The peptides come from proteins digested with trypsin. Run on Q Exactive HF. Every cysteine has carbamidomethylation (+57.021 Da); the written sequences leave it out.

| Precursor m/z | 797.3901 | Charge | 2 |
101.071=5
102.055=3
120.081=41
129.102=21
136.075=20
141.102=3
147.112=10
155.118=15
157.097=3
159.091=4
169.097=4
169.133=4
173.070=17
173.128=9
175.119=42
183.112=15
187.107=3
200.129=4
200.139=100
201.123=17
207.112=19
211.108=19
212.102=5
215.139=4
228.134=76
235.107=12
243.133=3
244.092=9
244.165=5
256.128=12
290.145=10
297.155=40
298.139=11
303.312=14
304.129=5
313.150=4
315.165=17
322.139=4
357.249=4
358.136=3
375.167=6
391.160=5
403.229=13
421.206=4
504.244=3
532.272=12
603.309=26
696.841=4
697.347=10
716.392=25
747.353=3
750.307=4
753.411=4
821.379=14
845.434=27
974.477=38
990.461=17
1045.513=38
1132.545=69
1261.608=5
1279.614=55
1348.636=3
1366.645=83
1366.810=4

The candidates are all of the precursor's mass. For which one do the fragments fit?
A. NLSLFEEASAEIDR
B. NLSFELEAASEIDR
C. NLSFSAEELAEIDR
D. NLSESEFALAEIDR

Chosen: C (NLSFSAEELAEIDR). How many b and y ions does each candidate match? 9 for A, 9 for B, 14 for C and 10 for D.

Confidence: high
Annotated peaks: a2 200.139, y12 1366.645, b2 228.134, y10 1132.545, y11 1279.614, y1 175.119, imm F 120.081, b3-18 297.155, y9 1045.513, y8 974.477, y7 845.434, y5 603.309, y6 716.392, internal-SF-28 207.112, b2-17 211.108, b3 315.165, internal-LS 201.123, internal-LS-18 183.112, y3 403.229, y4 532.272, internal-SF 235.107, b3-17 298.139, y2 290.145, internal-LS-28 173.128, y11-18 1261.608, internal-SFS-18 304.129, internal-EL-28 215.139, internal-SFS 322.139, y12-18 1348.636, internal-EL 243.133, imm E 102.055